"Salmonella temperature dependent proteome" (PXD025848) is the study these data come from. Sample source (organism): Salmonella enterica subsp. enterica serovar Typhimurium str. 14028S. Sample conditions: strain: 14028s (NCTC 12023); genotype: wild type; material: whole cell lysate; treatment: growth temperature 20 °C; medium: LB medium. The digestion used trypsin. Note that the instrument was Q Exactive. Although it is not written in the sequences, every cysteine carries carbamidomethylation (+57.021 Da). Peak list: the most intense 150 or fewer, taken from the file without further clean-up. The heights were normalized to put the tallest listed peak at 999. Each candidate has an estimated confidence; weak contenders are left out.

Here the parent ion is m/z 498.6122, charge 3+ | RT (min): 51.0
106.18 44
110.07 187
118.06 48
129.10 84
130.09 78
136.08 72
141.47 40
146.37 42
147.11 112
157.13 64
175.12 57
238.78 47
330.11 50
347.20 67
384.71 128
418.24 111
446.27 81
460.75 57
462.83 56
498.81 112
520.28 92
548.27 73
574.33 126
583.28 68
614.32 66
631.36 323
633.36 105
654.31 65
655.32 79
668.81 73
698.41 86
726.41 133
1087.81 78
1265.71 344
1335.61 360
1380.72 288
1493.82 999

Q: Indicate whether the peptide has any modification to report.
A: No, none to report.

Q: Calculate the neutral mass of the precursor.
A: The neutral mass is 1492.815 Da, from (m/z − 1.00728) × 3.

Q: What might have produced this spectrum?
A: IDDRLIHGQVATR (near certain)

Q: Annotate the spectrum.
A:
* 175.12 = y1
* 347.20 = y3
* 446.27 = y4
* 574.33 = y5
* 631.36 = y6
* 384.71 = y7²⁺
* 1265.71 = y11
* 633.36 = y11²⁺
* 1380.72 = y12
* 726.41 = b6
* 460.75 = b8²⁺
* 614.32 = y6-NH3
* 698.41 = a6
* 1493.82 = prec
* 110.07 = immonium H

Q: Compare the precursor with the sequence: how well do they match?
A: Theoretical m/z 498.6110; mass error +2.5 ppm.

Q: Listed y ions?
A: y1, y3, y4, y5, y6, y7, y11 and y12.

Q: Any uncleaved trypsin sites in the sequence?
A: Cleavage did not occur after R4; the total is 1.

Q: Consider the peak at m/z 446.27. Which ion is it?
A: m/z 446.27 is y4: the last 4 residues (VATR), charge 1+.